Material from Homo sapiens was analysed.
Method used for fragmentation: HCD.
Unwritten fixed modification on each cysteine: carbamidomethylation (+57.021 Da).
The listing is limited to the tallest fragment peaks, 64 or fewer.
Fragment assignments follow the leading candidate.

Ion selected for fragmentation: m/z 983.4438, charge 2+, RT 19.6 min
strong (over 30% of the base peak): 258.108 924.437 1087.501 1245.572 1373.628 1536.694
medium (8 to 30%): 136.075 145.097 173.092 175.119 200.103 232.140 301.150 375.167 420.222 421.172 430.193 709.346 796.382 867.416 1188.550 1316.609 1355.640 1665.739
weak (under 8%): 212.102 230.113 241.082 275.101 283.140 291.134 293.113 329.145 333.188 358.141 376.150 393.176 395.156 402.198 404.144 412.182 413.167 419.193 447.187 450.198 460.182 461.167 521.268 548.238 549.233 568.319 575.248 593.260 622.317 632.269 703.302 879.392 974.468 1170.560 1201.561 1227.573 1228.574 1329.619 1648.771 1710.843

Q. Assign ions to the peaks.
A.
1373.63 y15
1245.57 y13
924.44 y10
1536.69 y16
1087.50 y11
258.11 internal-QE
301.15 b3
1188.55 y12
430.19 b4
1316.61 y14
173.09 b2
867.42 y9
796.38 y8
421.17 internal-QEY
1665.74 y17
145.10 a2
709.35 y7
175.12 y1
420.22 y4
200.10 internal-AQ
136.08 imm(Y)
232.14 y2
329.15 internal-AQE
412.18 b4-H2O
521.27 y5
575.25 b5-H2O
622.32 y6
593.26 b5
632.27 b6-H2O
879.39 b9
333.19 y3
402.20 a4
293.11 internal-EY
230.11 internal-AGT
393.18 internal-AGTY
212.10 internal-AGT-H2O
275.10 internal-EY-H2O
413.17 b4-NH3
703.30 b7-H2O
283.14 b3-H2O

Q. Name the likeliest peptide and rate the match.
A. TAQEYGAGTYGASSTTSTGR (confidence 99%)

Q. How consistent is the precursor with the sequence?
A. Calculated m/z: 983.4429; error: +1.0 ppm.

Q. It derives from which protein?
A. Probable ATP-dependent RNA helicase DDX17 (DDX17, Q92841), residues 651 to 670.

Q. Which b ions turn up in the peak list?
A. b2, b3, b4, b5 and b9.

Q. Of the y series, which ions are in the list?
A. y1, y2, y3, y4, y5, y6, y7, y8, y9, y10, y11, y12, y13, y14, y15, y16 and y17.